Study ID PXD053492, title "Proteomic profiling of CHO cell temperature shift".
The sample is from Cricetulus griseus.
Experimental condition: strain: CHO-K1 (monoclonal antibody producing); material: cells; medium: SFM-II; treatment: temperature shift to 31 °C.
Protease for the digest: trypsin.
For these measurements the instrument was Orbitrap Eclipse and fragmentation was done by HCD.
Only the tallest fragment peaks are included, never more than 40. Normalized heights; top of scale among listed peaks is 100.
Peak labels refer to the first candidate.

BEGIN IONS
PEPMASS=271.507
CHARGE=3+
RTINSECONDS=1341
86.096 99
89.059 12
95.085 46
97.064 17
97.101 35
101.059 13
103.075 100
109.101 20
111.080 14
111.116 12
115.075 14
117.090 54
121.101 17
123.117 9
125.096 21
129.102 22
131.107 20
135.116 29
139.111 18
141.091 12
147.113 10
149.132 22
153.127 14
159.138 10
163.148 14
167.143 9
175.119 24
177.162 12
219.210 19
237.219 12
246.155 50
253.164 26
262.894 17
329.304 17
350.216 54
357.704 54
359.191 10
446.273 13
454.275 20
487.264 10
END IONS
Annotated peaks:
  175.119 y1
  246.155 y2
  446.273 y4
  350.216 y6²⁺
  454.275 b4
  253.164 b2-NH3
  86.096 immonium L/I
Hits:
- IRPSIAR | 0.85
- PLRSIAR | 0.10
Calculated mass: 811.5028 Da
Cleavages seen: 5 of 6
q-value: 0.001
Observed mass: 811.499 Da
Residues whose order the peaks leave open: R2-P3